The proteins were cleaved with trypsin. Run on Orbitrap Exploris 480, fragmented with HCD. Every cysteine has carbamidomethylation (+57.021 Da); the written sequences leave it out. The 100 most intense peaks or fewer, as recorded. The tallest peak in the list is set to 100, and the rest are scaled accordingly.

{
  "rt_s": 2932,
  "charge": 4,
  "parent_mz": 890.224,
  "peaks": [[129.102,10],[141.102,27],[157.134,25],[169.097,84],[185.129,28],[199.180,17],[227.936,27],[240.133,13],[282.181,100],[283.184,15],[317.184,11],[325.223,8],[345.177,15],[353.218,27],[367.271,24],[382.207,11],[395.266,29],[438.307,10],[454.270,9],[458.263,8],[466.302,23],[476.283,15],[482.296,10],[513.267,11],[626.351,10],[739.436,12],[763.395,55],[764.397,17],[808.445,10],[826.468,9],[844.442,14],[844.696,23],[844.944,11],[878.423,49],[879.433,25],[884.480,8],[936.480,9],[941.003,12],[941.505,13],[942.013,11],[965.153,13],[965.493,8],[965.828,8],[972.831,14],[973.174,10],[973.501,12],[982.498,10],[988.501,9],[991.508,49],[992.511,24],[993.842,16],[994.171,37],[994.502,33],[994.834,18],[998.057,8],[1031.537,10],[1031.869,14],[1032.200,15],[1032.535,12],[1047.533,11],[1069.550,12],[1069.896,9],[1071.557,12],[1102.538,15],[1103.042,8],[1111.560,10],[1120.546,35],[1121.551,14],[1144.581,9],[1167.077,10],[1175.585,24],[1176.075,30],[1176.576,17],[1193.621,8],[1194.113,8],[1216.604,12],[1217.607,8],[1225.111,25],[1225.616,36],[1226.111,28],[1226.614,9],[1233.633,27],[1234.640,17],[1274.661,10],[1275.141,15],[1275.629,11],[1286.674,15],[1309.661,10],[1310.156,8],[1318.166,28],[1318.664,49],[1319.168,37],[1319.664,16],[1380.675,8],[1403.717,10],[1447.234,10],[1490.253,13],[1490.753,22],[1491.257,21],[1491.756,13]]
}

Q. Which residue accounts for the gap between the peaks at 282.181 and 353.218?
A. The spacing comes out at 71.037. That corresponds to alanine (A), residue mass 71.037.

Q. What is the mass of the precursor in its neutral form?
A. Neutral mass = 4 × (m/z − 1.00728) = 3556.867 Da.

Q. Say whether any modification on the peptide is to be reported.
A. Yes, this peptide has oxidation on M22.

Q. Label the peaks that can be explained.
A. y4 (476.283), y7 +GTE (763.395), y7++ (382.207), y8 +D (878.423), y9 +L (991.508), y10 +E (1120.546), y11 +L (1233.633), y12 +M[Oxidation] (1380.675), y17++ (982.498), y20++ +EQE (1175.585), y21++ +V (1225.111), y22++ +V (1274.661), y23++ +S (1318.166), y27++ (1490.253), y27+++ (993.842), y28+++ +I (1031.537), b2 +IA (185.129), b3 +P (282.181), b4 +A (353.218), b5 +L (466.302), y1-H2O (129.102), y6-NH3++ (345.177), y10-H2O (1102.538), y11-NH3 (1216.604), y20-NH3++ (1167.077), y23-NH3++ (1309.661), a2 (157.134), a4 (325.223), a5 (438.307), int AP-CO (141.102), int AP (169.097), int APA (240.133), int PALI (395.266), int PALIS (482.296), b3 M+1 (283.184), y7 M+1 (764.397), y8 M+1 (879.433), y9 M+1 (992.511), y27+++ M+1 (994.171), y27+++ M+2 (994.502), y27+++ M+3 (994.834), y28+++ M+1 (1031.869), y28+++ M+2 (1032.200), y28+++ M+3 (1032.535), y10 M+1 (1121.551), y11-NH3 M+1 (1217.607), y21++ M+1 (1225.616), y21++ M+2 (1226.111), y21++ M+3 (1226.614), y11 M+1 (1234.640), y23-NH3++ M+1 (1310.156), y23++ M+1 (1318.664), y23++ M+2 (1319.168), y23++ M+3 (1319.664), y27++ M+1 (1490.753), y27++ M+2 (1491.257), y27++ M+3 (1491.756)

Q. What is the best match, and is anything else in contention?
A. IAPALISSGISVVEQEKLDNLM[Oxidation]LELDGTENKSK 99%

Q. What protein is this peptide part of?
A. Gamma-enolase (Eno2, P17183, Mus musculus), residues 73 to 105.

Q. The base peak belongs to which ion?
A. You are looking at b3 at m/z 282.181, which corresponds to the first 3 residues (IAP), charge 1+.

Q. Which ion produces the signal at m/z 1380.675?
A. Assignment for m/z 1380.675: y12, i.e. the last 12 residues (MLELDGTENKSK), charge 1+.